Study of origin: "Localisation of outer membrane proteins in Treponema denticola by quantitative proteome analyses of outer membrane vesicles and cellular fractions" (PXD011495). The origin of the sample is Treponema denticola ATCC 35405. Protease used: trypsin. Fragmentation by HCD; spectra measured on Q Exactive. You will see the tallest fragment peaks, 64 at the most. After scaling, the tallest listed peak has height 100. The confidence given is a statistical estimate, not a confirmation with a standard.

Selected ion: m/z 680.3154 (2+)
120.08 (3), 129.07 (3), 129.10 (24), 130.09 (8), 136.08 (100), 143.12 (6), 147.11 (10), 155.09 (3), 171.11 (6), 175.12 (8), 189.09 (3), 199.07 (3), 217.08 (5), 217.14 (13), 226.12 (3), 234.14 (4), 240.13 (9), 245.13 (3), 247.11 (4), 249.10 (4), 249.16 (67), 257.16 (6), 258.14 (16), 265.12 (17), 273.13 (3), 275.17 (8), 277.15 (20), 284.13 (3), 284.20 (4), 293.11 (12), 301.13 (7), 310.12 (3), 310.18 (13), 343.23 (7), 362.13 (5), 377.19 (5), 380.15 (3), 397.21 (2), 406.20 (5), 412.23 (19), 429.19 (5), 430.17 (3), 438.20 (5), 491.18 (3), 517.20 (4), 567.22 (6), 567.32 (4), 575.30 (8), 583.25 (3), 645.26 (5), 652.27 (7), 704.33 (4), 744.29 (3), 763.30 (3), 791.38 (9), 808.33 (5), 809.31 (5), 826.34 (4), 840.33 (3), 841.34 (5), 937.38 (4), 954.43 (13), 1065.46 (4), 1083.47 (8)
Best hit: LYEYSEYHQK
Confidence: 0.99
Other possibilities: nothing close
Modified residues: none | Theoretical neutral mass: 1358.6143 Da | Explained intensity: 68% | Backbone bonds with an ion: 7 of 9 | Source protein: TPR domain protein (TDE_1342, Q73N14) | Residues: 544-553 | Species: Treponema denticola | Precursor neutral mass: 1358.616 Da
Assigned peaks: Imm-Y (136.08), a2 (249.16), y1-H2O (129.10), b2 (277.15), y3 (412.23), int. YE-CO (265.12), y2-NH3 (258.14), y7 (954.43), int. YE (293.11), y1 (147.11), y8 (1083.47), y4 (575.30), y2 (275.17), y1-NH3 (130.09), int. YH (301.13), y2-H2O (257.16), int. YHQ (429.19), b3 (406.20), int. SE (217.08), int. EYS-H2O (362.13), y8-H2O (1065.46), int. SEYH (517.20), y5 (704.33), int. YH-CO (273.13), int. SE-H2O (199.07), int. EYH (430.17), int. SE-CO (189.09), int. EYS (380.15)